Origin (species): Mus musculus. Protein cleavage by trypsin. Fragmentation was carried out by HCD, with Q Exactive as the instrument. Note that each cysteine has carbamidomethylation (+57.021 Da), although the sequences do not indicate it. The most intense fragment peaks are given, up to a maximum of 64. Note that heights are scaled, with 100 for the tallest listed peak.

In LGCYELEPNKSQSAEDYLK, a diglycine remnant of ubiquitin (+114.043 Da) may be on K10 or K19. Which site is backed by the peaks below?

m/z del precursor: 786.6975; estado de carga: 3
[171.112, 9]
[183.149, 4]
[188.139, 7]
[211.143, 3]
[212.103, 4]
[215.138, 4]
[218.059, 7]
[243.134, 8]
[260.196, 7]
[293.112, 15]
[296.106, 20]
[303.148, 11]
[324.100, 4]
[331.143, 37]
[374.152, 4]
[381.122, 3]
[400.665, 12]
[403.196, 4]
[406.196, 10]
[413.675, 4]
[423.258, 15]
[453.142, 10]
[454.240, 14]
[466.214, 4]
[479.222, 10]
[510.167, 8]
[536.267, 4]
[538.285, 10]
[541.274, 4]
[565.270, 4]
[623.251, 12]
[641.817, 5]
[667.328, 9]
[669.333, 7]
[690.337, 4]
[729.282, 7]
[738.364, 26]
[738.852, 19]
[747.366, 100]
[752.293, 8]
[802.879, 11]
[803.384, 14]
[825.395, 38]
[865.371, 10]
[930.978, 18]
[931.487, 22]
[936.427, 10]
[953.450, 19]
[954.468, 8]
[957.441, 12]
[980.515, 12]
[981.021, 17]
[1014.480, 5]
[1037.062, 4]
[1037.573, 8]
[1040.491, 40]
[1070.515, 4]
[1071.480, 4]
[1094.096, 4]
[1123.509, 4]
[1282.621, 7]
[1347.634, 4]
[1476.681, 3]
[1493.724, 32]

A modification at K10 accounts for y3 at 423.258, y7 at 825.395 and y8 at 953.450, whereas one at K19 does not. It sits on K10: LGCYELEPNK[GG]SQSAEDYLK.

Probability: 90%
Explained peaks: y2 260.196 | y3 423.258 | y4 538.285 | y5 667.328 | y6 738.364 | y7 825.395 | y8 953.450 | y9 1040.491 | y10 1282.621 | y10++ 641.817 | y12 1493.724 | y12++ 747.366 | y16++ 1014.480 | b2 171.112 | b3 331.143 | b5 623.251 | b7 865.371 | y8-NH3 936.427 | y12-NH3 1476.681 | y12-NH3++ 738.852 | y13-H2O++ 802.879 | a3 303.148 | int PN 212.103 | int EL-CO 215.138 | int GC 218.059 | int EL 243.134 | int YE 293.112 | int CY-CO 296.106 | int CY 324.100 | int GCY 381.122 | int YEL 406.196 | int CYE 453.142 | int PNK[GG] 454.240 | int GCYE 510.167 | int PNK[GG]S 541.274 | int PNK[GG]SQ 669.333 | y13-H2O++ 13C 803.384